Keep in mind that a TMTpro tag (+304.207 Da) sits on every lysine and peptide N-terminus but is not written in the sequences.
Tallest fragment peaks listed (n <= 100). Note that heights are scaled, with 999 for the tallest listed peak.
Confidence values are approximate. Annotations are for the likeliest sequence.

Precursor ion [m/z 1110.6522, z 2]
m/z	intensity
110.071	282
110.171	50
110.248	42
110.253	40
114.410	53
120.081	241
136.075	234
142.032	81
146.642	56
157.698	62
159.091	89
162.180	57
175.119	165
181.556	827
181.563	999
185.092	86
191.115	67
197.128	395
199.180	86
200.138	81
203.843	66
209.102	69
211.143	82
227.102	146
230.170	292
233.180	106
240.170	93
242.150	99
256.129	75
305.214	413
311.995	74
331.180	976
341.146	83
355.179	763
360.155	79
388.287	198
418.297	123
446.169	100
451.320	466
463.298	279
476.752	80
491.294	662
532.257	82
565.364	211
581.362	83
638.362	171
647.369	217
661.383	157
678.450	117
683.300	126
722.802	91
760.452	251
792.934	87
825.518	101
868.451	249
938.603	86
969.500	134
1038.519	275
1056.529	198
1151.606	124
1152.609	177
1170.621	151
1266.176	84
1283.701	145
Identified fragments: 451.32 [y1], 565.36 [y2], 678.45 [y3], 825.52 [y4], 938.60 [y5], 491.29 [b1], 638.36 [b2], 868.45 [b4], 969.50 [b5], 1056.53 [b6], 1038.52 [b6-H2O], 1151.61 [b7-H2O], 463.30 [a1], 120.08 [immonium F], 159.09 [immonium W], 305.21 [tag ion], 1152.61 [b7-H2O+i]
Possible identities:
  WFTETSIILFLNK, probability 0.99
Modified residues: only the fixed ones; Formula: C95[13C]14H168N18[15N]4O26; Monoisotopic mass: 2219.2851 Da; Mass error: +2.1 ppm; Explained intensity: 32%; Backbone bonds with an ion: 10 of 12; Protein: Guanine nucleotide-binding protein G(i) subunit alpha-3 (GNAI3, P08754); Position in protein: 258-270; Species: Homo sapiens

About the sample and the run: The analysed material came from Homo sapiens. The study develops a plate-based, low-input, 18-plex TMT reactive cysteine profiling platform and uses it to screen electrophile libraries and covalent drugs for cysteine engagement in native human cell proteomes. Compound-treated lysates are labelled with a desthiobiotin iodoacetamide probe, multiplexed with TMT, enriched on streptavidin and analysed by LC-MS/MS. Sample details: strain: HEK293T; material: cell lysate; extract: DBIA-labelled cysteine peptides, streptavidin enrichment. Protease for the digest: trypsin. Recorded with HCD fragmentation (instrument: Orbitrap Eclipse).